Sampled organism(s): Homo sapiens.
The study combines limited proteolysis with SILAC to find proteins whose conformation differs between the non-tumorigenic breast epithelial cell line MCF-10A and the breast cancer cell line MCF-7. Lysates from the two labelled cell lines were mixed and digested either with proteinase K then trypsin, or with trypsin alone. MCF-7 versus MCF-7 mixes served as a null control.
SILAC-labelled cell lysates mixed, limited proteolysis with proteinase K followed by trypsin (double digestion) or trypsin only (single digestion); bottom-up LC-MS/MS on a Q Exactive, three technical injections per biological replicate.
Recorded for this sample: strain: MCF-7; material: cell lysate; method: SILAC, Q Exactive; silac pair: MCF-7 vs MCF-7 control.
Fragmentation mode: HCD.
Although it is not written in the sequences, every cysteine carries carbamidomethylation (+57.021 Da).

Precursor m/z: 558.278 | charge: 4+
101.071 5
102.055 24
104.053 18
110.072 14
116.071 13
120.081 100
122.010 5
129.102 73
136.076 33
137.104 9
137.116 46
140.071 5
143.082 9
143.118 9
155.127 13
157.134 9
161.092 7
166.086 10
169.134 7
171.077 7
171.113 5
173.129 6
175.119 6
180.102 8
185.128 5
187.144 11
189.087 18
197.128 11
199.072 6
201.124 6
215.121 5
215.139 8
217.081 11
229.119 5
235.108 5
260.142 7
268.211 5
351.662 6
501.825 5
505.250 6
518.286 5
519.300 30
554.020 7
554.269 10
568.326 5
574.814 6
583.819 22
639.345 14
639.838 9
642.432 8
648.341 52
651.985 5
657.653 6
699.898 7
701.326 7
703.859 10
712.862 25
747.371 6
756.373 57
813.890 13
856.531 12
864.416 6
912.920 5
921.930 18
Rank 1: KMKDTDSEEEIREAFRVF, probability 99%
Intensity explained: 53% | Order not fixed by the main ion series: K1-M2, I11-A14, F15-V17
Ions assigned: 166.09 (y1), 568.33 (y4), 519.30 (y8^2), 583.82 (y9^2), 648.34 (y10^2), 712.86 (y11^2), 756.37 (y12^2), 813.89 (y13^2), 864.42 (y14^2), 921.93 (y15^2), 657.65 (y16^3), 260.14 (b2), 574.81 (y9-H2O^2), 703.86 (y11-H2O^2), 747.37 (y12-H2O^2), 912.92 (y15-H2O^2), 351.66 (b6-NH3^2), 554.02 (precursor-NH3^4), 189.09 (int. DT-CO), 199.07 (int. DT-H2O), 217.08 (int. DT), 102.06 (immonium E), 104.05 (immonium M), 120.08 (immonium F), 554.27 (precursor-NH3^4 isotope)